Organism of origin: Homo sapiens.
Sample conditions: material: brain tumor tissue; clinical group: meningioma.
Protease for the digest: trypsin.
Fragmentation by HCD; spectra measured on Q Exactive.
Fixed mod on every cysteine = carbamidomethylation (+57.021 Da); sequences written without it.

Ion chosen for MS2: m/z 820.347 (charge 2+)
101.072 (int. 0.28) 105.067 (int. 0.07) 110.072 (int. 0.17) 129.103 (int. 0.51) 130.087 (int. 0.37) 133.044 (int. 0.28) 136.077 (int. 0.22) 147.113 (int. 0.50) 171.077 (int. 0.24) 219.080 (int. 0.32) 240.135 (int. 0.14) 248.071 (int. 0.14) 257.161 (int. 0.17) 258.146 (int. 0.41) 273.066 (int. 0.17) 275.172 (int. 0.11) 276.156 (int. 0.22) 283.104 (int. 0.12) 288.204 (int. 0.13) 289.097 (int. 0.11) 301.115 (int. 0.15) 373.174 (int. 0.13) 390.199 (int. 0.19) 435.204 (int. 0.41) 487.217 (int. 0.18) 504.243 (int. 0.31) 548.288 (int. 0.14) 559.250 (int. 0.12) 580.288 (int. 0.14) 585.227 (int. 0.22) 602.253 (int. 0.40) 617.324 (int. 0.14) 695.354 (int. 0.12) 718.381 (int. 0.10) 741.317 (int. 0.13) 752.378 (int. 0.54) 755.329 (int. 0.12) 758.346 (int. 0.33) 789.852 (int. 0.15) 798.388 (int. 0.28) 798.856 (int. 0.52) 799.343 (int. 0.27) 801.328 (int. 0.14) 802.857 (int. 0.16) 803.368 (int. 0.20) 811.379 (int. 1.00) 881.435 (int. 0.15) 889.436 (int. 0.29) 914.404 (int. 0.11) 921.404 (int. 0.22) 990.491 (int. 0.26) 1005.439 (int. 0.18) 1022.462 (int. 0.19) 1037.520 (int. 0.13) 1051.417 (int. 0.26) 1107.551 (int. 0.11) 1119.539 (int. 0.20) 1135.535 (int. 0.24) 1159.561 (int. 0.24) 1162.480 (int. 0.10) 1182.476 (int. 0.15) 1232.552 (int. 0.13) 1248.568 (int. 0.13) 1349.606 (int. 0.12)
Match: [Carbamyl]-SCTEETHGFICQK (prob. 90%)
Modifications: carbamylation on the N-terminus
Formula: C66H102N20O25S2
Theoretical neutral mass: 1638.6766 Da
Explained intensity: 37%
Backbone bonds with an ion: 12 of 12
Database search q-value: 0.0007
Neutral mass: 1638.679 Da
Residues the ladder does not order: none
Assignments: 147.113 [y1] | 275.172 [y2] | 435.204 [y3] | 548.288 [y4] | 695.354 [y5] | 752.378 [y6] | 889.436 [y7] | 990.491 [y8] | 1119.539 [y9] | 1248.568 [y10] | 1349.606 [y11] | 755.329 [y12++] | 129.103 [y1-H2O] | 130.087 [y1-NH3] | 257.161 [y2-H2O] | 258.146 [y2-NH3] | 273.066 [b2-H2O] | 101.072 [imm. Q] | 110.072 [imm. H] | 133.044 [imm. C(cam)]